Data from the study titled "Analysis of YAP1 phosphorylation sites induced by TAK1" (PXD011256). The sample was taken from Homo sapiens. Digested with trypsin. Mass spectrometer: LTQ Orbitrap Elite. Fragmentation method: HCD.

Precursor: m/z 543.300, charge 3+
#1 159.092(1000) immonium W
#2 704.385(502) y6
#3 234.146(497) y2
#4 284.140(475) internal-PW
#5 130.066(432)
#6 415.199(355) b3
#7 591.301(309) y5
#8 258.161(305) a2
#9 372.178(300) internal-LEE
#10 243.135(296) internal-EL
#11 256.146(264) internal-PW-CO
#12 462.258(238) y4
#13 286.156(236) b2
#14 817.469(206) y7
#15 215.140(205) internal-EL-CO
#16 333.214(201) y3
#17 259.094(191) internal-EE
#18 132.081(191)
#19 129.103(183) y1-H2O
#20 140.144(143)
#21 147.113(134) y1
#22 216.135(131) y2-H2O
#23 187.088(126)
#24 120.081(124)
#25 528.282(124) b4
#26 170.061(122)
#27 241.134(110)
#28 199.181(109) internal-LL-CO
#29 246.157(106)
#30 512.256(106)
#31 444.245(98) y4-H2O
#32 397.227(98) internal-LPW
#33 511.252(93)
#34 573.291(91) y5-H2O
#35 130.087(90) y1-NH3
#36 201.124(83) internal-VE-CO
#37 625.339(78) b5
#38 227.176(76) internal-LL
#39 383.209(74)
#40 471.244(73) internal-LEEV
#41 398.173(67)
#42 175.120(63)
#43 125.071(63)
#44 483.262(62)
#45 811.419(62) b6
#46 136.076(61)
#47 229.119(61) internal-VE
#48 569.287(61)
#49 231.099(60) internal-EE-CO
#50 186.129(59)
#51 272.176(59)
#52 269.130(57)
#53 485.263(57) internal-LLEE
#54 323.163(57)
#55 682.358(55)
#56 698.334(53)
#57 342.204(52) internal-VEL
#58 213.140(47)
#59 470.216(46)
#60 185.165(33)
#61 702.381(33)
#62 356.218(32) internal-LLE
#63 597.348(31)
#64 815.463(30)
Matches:
#1 WVELPWLLEEVSK (0.99)
Modified residues: none | Order taken from the database: W1-V2